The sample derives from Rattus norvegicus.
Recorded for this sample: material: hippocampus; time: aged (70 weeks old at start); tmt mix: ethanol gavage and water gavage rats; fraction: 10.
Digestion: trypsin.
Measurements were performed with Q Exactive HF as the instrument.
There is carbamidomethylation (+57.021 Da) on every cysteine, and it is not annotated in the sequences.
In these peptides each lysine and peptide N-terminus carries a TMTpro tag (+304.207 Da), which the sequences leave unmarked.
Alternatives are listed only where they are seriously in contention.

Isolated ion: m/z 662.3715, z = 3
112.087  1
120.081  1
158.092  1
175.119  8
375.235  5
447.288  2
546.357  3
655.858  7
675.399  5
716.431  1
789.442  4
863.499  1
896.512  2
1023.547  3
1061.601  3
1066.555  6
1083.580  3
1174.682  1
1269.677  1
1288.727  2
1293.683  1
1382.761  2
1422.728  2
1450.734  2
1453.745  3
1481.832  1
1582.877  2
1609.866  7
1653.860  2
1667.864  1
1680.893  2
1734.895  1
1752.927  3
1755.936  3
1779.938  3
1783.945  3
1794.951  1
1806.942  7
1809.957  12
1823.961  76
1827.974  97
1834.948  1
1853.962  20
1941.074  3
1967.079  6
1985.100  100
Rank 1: AAVENLPTFLVELSR with a sodium ion in place of a proton (+21.982 Da); the site is not settled 40%
Neutral mass: 1984.093 Da
Assignments: parent 1985.100, y1 175.119, y14 1609.866, y3 375.235, b3 546.357, y9 1061.601, b10 1382.761, y11 1288.727, b2 447.288, y12-NH3 1422.728, y7 863.499, b11 1481.832, y10 1174.682, b9 1269.677, y6 716.431, immonium F 120.081, immonium R-NH3 112.087, y1-NH3 158.092